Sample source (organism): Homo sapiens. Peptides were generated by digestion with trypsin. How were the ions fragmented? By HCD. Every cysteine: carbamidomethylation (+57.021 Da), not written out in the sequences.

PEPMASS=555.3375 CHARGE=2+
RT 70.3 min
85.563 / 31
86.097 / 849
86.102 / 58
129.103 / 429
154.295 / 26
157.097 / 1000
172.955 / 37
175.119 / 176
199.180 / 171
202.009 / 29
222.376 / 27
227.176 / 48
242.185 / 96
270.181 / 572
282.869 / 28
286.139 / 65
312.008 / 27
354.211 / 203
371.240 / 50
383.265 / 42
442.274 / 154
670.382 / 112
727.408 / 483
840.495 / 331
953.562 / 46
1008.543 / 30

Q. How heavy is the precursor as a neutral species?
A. The expression (m/z − 1.00728) × 2 evaluates to 1108.660 Da.

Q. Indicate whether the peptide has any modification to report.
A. Yes. Reportable: carbamylation on the N-terminus.

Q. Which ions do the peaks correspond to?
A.
175.119 y1 +R
371.240 y3 +PV
442.274 y4 +A
670.382 y6 +DL
727.408 y7 +G
840.495 y8 +L
157.097 b1 +[Carbamyl]-L
270.181 b2 +L
383.265 b3 +L
354.211 y3-NH3
129.103 a1
242.185 a2
199.180 internal LL-CO
227.176 internal LL
286.139 internal LGD
86.097 imm L/I

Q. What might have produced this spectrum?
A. [Carbamyl]-LLLGDLAPVR
P(correct): 99%
Close rivals: none in contention